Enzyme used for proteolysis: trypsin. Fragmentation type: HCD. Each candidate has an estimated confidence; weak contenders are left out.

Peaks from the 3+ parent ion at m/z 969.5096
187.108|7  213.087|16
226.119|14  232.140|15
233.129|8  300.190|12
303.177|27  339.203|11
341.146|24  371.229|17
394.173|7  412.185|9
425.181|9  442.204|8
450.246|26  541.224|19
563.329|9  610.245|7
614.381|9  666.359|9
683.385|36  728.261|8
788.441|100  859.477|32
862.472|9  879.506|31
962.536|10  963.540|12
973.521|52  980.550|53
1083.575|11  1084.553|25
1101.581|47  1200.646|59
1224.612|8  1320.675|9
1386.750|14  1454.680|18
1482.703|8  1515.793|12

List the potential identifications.
* KLAGNQAPVTPDQAESVVQNAPQLFAGR, secure, 99%

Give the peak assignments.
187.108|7 [internal-SV]  213.087|16 [internal-PD]
226.119|14 [internal-PQ]  232.140|15 [y2]
233.129|8 [unknown]  300.190|12 [unknown]
303.177|27 [y3]  339.203|11 [internal-PQL]
341.146|24 [internal-PDQ]  371.229|17 [unknown]
394.173|7 [unknown]  412.185|9 [internal-PDQA]
425.181|9 [unknown]  442.204|8 [unknown]
450.246|26 [y4]  541.224|19 [internal-PDQAE]
563.329|9 [y5]  610.245|7 [unknown]
614.381|9 [unknown]  666.359|9 [b7-NH3]
683.385|36 [b7]  728.261|8 [unknown]
788.441|100 [y7]  859.477|32 [y8]
862.472|9 [b9-NH3]  879.506|31 [b9]
962.536|10 [b10-H2O]  963.540|12 [b10-H2O iso1]
973.521|52 [y9]  980.550|53 [b10]
1083.575|11 [unknown]  1084.553|25 [y10-NH3]
1101.581|47 [y10]  1200.646|59 [y11]
1224.612|8 [unknown]  1320.675|9 [unknown]
1386.750|14 [y13]  1454.680|18 [unknown]
1482.703|8 [unknown]  1515.793|12 [y14]

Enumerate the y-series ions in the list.
y2, y3, y4, y5, y7, y8, y9, y10, y11, y13 and y14.

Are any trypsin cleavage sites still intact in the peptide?
Cleavage did not occur after K1; the total is 1.